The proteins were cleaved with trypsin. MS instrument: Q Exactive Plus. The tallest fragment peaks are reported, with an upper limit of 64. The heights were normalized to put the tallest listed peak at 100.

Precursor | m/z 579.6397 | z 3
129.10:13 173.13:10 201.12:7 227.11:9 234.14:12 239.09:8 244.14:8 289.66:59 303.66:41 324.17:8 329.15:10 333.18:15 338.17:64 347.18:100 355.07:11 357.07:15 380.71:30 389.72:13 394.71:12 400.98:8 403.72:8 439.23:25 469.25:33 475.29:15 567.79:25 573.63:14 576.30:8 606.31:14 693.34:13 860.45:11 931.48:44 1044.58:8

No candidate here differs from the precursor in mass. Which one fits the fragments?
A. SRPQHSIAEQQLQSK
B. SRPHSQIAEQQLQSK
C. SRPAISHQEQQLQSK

SRPQHSIAEQQLQSK, listed as A.

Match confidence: 0.99
Peak identities:
* 347.18 = b6²⁺
* 338.17 = b6-H2O²⁺
* 931.48 = y8
* 303.66 = b5²⁺
* 469.25 = b4
* 439.23 = b8²⁺
* 567.79 = b10²⁺
* 475.29 = y4
* 606.31 = b5
* 573.63 = p-H2O³⁺
* 693.34 = b6
* 129.10 = y1-H2O
* 234.14 = y2
* 394.71 = b7-H2O²⁺
* 860.45 = y7
* 329.15 = int(AEQ)
* 173.13 = int(SI-CO)
* 227.11 = b2-NH3
* 1044.58 = y9
* 244.14 = b2
* 403.72 = b7²⁺
* 201.12 = int(SI)